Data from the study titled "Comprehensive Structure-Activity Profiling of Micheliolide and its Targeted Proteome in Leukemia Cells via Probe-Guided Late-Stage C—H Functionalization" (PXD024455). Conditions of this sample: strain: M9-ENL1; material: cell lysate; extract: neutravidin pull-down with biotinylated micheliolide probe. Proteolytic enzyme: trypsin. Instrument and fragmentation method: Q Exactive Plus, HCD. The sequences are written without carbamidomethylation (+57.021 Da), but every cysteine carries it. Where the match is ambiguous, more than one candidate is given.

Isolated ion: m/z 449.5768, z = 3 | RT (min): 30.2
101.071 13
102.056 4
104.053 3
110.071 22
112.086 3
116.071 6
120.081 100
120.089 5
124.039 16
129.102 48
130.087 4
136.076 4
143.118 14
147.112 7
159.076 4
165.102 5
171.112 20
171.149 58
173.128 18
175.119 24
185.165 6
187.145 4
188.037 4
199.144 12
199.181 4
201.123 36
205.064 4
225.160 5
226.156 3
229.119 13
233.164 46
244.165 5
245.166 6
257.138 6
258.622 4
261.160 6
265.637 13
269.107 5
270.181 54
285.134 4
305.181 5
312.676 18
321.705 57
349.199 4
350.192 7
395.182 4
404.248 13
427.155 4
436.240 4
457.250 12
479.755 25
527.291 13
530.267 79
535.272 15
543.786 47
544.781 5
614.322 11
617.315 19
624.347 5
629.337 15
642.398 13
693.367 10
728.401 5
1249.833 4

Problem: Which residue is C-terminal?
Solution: Arginine, i.e. R.

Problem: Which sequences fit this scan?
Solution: LFQSNDPTLRR (99%)

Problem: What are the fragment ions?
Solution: immonium Q 101.071 | immonium R-NH3 112.086 | immonium F 120.081 | y1 175.119 | a2 233.164 | b2 261.160 | y5++ 321.705 | y7++ 436.240 | y8++ 479.755 | y9-NH3++ 535.272 | y9++ 543.786 | y10++ 617.315 | y5 642.398

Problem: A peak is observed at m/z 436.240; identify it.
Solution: Assignment for m/z 436.240: y7++, i.e. the last 7 residues (NDPTLRR), charge 2+.

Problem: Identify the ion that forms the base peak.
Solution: m/z 120.081 = immonium F; the immonium ion of phenylalanine.